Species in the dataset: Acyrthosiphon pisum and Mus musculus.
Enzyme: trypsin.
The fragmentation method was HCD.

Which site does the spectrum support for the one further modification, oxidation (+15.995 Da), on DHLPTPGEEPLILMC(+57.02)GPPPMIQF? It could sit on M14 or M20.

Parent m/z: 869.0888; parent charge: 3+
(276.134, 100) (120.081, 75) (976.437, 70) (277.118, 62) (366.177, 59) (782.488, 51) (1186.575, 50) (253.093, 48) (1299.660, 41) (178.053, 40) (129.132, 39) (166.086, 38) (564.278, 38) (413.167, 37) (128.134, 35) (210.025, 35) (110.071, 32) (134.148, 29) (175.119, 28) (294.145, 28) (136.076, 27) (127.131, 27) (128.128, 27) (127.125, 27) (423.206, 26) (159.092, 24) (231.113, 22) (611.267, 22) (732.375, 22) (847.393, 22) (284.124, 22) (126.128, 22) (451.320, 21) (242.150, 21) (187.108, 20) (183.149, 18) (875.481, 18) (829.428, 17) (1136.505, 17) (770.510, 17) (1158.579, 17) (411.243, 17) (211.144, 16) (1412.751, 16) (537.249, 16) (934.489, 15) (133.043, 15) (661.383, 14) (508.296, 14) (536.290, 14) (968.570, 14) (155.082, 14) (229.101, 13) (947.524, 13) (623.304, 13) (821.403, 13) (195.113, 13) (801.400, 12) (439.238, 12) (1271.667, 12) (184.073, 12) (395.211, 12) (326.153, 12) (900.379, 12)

A modification at M14 accounts for y6 at 732.375 and y7 at 829.428, whereas one at M20 does not. The location is M14: DHLPTPGEEPLILM(+15.99)C(+57.02)GPPPMIQF.

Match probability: 95%
Fragment matches:
110.071 imm(H)
120.081 imm(F)
133.043 imm(C(cam))
166.086 y1
253.093 b2
276.134 y2-H2O
277.118 y2-NH3
284.124 int PGE
294.145 y2
326.153 int PPM
366.177 b3
413.167 int PGEE
423.206 int PPPM
439.238 int PPMI
536.290 int PPPMI
537.249 b10²⁺
564.278 b5
611.267 int PTPGEE
623.304 int PGEEPL
732.375 y6
829.428 y7
847.393 b8
976.437 b9
1158.579 a11
1186.575 b11
1271.667 a12
1299.660 b12
1412.751 b13